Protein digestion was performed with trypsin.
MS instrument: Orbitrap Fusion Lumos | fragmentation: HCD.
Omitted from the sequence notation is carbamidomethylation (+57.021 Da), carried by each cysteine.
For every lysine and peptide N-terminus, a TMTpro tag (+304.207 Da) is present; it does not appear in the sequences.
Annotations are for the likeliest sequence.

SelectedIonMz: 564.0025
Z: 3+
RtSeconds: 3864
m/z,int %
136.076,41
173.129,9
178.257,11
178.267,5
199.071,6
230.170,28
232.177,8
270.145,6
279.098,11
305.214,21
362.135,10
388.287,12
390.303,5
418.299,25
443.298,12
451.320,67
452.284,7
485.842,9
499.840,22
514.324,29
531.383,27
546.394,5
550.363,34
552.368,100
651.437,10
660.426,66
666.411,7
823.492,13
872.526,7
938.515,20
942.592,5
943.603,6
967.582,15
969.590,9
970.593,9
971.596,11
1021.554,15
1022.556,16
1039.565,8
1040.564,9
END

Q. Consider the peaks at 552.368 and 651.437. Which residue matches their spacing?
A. The spacing of 99.069 matches valine (V), whose residue mass is 99.068.

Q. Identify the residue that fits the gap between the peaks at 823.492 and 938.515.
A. It works out to 115.023, which fits aspartate (D) (residue mass 115.027).

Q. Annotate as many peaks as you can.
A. y1 = 451.320, y2 = 552.368, y3 = 651.437, b1 = 418.299, b2 = 531.383, b3 = 660.426, b4 = 823.492, b5 = 938.515, b6 = 1039.565, b6-H2O = 1021.554, a1 = 390.303, internal YD = 279.098, Imm-Y = 136.076, intact tag = 305.214, b6-H2O M+1 = 1022.556, b6 M+1 = 1040.564

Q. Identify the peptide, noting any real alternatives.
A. LLEYDTVTK - near certain, 99%

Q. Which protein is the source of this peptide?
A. Adipocyte plasma membrane-associated protein (Apmap, Q9D7N9), residues 238 to 246.